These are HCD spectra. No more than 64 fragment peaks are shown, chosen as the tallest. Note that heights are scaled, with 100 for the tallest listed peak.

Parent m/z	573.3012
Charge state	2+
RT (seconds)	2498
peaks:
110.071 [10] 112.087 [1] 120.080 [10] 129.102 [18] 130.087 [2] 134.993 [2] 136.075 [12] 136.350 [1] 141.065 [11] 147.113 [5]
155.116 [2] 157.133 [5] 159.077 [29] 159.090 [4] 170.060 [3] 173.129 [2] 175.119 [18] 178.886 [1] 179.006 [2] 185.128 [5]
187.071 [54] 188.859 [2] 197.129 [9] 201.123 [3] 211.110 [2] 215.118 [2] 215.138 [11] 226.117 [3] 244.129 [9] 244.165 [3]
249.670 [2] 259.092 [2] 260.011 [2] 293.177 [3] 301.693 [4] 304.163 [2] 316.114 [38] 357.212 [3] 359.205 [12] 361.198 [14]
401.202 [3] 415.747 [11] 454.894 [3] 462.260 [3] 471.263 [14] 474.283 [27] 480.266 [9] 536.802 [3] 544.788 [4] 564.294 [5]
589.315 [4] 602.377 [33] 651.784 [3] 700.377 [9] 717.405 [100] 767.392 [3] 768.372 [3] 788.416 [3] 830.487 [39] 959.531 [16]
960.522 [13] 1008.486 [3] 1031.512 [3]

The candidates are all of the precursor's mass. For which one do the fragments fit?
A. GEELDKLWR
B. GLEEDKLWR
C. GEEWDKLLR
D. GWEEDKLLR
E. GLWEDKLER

Option: A; peptide: GEELDKLWR. The counts of b and y ions that match are 14 for A, 8 for B, 8 for C, 2 for D and 3 for E.

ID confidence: very strong
What each peak is: 175.119 is y1, 361.198 is y2, 474.283 is y3, 602.377 is y4, 301.693 is y4++, 717.405 is y5, 359.205 is y5++, 830.487 is y6, 415.747 is y6++, 959.531 is y7, 480.266 is y7++, 544.788 is y8++, 187.071 is b2, 316.114 is b3, 293.177 is y4-NH3++, 700.377 is y5-NH3, 471.263 is y7-H2O++, 767.392 is b7-H2O, 768.372 is b7-NH3, 159.077 is a2, 564.294 is precursor-H2O++, 244.129 is int(DK), 259.092 is int(EE), 357.212 is int(LDK), 112.087 is immonium R-NH3, 159.090 is immonium W